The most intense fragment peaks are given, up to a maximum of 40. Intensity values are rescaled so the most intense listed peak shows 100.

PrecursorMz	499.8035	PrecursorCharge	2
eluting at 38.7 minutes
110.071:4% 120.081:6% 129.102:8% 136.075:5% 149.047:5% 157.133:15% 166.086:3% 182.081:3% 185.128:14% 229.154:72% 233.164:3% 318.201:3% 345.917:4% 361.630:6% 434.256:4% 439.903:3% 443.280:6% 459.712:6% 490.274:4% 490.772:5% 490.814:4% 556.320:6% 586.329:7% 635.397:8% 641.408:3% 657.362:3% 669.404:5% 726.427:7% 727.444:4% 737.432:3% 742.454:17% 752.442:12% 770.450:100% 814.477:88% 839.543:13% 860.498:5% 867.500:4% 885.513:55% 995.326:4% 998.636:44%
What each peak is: y2 229.154; y6 727.444; y7 814.477; y8 885.513; b2 185.128; b5 556.320; b6 669.404; b7 770.450; b8 867.500; b8++ 434.256; b7-H2O 752.442; a2 157.133; a6 641.408; a7 742.454
Top hit: IASQRLTPL
Chance of being right: 99%
Modified residues: none
Chemical formula: C44H79N13O13
Calculated mass: 997.5920 Da
Precursor mass error: +0.4 ppm
Intensity explained: 70%
Bond coverage: 7 of 8
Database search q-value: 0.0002
From protein: CD70 antigen (CD70, P32970)
Location: 153-161
Species: Homo sapiens
Measured neutral mass: 997.592 Da
Residues the ladder does not order: Q4-R5

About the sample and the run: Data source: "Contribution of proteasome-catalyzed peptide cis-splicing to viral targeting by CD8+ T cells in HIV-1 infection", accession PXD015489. Sampled organism(s): Homo sapiens. Digestion: none; peptides measured without protease treatment. Instrument of acquisition: Orbitrap Fusion Lumos.